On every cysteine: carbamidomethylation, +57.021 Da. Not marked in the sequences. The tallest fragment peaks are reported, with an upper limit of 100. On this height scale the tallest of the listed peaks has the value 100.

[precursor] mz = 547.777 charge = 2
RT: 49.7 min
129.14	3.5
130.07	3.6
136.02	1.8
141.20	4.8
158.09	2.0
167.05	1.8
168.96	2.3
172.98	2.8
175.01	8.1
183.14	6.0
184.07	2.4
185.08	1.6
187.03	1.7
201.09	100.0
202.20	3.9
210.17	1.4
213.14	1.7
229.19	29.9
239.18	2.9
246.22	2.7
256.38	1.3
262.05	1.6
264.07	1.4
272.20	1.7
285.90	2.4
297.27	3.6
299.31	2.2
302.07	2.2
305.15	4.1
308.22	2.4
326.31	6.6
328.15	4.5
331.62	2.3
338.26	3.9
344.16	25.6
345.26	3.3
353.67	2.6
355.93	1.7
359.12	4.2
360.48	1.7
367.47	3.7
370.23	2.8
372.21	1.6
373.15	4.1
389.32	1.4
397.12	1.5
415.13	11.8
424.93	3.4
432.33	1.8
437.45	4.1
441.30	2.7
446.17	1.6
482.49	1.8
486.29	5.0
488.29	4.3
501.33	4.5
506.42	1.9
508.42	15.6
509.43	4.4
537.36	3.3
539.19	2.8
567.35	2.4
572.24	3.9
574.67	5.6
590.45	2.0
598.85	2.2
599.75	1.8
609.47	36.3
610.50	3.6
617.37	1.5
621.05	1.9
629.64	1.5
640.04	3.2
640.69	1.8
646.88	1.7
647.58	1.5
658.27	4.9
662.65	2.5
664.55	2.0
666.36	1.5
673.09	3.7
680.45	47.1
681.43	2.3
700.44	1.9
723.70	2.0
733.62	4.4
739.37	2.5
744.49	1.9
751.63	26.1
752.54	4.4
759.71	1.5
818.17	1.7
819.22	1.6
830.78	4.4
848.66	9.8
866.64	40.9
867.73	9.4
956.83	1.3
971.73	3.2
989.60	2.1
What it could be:
  DLDAATAVYR 0.99
Modified residues: none
Formula: C47H75N13O17
Intensity explained: 67%
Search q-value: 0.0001
Protein match: methylmalonyl-CoA epimerase (epm, Q84FV9)
Order taken from the database: D1-L2
Ions assigned: y1 +R at 175.01, y2 +Y at 338.26, y3 +V at 437.45, y4 +A at 508.42, y5 +T at 609.47, y6 +A at 680.45, y7 +A at 751.63, y8 +D at 866.64, b2 +DL at 229.19, b3 +D at 344.16, b4 +A at 415.13, b5 +A at 486.29, b7 +TA at 658.27, y8-H2O at 848.66, b3-H2O at 326.31, b8-H2O at 739.37, a2 at 201.09, y4 isotope at 509.43, y5 isotope at 610.50, y6 isotope at 681.43, y7 isotope at 752.54, y8 isotope at 867.73

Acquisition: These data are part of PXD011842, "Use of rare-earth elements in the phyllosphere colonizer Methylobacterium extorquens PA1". The sample is from Methylorubrum extorquens PA1. Experimental condition: strain: PA1; material: bacterial cells. The protease here was trypsin. Spectra from Orbitrap Fusion, fragmentation method HCD. Expect fragment mass errors of up to 0.5 m/z.